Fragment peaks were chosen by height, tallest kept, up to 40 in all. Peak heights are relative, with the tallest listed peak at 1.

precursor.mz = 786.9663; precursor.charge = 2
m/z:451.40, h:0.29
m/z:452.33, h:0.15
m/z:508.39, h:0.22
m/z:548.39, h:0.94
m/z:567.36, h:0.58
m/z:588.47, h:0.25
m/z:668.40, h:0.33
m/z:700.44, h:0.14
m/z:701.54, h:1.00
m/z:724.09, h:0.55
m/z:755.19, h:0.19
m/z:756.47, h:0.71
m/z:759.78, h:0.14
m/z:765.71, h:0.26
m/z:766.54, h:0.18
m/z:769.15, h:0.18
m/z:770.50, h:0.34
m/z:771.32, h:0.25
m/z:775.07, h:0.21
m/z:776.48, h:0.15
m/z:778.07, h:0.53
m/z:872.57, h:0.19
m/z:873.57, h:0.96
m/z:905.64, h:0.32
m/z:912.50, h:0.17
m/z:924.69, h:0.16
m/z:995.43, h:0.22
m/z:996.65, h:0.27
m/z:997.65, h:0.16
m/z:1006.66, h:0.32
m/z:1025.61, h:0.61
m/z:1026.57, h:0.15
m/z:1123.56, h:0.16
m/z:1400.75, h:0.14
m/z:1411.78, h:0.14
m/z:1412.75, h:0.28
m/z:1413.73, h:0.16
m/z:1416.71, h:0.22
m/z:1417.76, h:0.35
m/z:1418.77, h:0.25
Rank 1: [+304.2071]-FDTPFLPK[+304.2071]
Est. probability: 0.99
Mods: a TMTpro tag on the N-terminus and a TMTpro tag on K8; Elemental formula: C64[13C]14H119N11[15N]4O18; Calculated mass: 1571.9209 Da; Error: -1.8 ppm; Explained intensity: 34%; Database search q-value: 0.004; Residues the ladder does not order: P4-F5
Identified fragments: 451.40 = y1, 452.33 = b1, 548.39 = y2, 567.36 = b2, 668.40 = b3, 778.07 = precursor-H2O++, 905.64 = y5, 912.50 = b5, 1006.66 = y6, 1025.61 = b6, 1026.57 = b6 13C

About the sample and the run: The specimen is from Homo sapiens. HEK293T cells were subjected to Torin1 treatment or withdrawal of single amino acids, and newly synthesized proteins were labelled with azidohomoalanine, enriched on streptavidin and quantified by TMTpro 16plex. Sample conditions: strain: HEK293T; material: cultured cells; extract: AHA-labelled newly synthesized proteins, streptavidin enrichment. Cleaved with trypsin. Peptides were fragmented with CID and the spectra were recorded on Orbitrap Fusion Lumos. MS2 resolution: low (0.5 m/z tolerance).